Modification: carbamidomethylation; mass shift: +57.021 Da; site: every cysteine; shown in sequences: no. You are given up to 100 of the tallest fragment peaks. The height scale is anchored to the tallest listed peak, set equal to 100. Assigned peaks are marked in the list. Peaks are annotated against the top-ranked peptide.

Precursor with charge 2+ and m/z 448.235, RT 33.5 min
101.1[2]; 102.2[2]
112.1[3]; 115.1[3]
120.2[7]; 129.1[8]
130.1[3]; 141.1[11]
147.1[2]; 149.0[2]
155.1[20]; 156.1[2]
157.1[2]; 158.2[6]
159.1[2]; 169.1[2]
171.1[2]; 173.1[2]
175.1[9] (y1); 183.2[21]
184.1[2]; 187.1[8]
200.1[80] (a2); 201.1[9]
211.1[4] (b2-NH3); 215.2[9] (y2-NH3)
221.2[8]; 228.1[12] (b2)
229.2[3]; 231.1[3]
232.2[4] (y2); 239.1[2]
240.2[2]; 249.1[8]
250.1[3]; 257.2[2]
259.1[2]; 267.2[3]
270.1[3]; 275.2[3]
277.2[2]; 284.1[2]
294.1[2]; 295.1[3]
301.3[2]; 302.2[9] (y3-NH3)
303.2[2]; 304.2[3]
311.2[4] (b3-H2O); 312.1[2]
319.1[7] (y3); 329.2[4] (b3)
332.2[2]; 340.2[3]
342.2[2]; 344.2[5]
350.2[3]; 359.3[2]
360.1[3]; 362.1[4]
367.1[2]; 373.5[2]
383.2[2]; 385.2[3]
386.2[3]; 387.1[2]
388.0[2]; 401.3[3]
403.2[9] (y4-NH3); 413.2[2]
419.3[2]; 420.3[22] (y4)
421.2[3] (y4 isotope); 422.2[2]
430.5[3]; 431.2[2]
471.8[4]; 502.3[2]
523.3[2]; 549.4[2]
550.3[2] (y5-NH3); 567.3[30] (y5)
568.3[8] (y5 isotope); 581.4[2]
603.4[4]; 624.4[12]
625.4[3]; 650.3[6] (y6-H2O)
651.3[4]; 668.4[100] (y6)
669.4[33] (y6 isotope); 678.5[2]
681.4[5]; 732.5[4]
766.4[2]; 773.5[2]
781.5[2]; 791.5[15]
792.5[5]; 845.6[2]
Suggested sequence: NITFTSGR
Confidence in the match: 99%
Lower-ranked matches: -
PTMs: none
Explained intensity: 54%
Cleavages seen: 6 of 7
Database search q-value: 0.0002
From protein: Microtubule-associated protein (Map4, A0A0G2JFH2)
Observed mass: 894.455 Da
Residues the ladder does not order: N1-I2

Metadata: Sampled organism(s): Mus musculus. The study asks how the C-terminal domain of the transcriptional coactivator PGC-1α binds RNA and assembles protein complexes in muscle cells. Recombinant His-tagged PGC-1α CTD was used to pull down interacting proteins from C2C12 myotube nuclear extracts, with or without RNase treatment, against no-bait controls; TMT proteomics was also performed. Proteolysis was carried out with trypsin. Fragment m/z values are accurate only to about 0.5.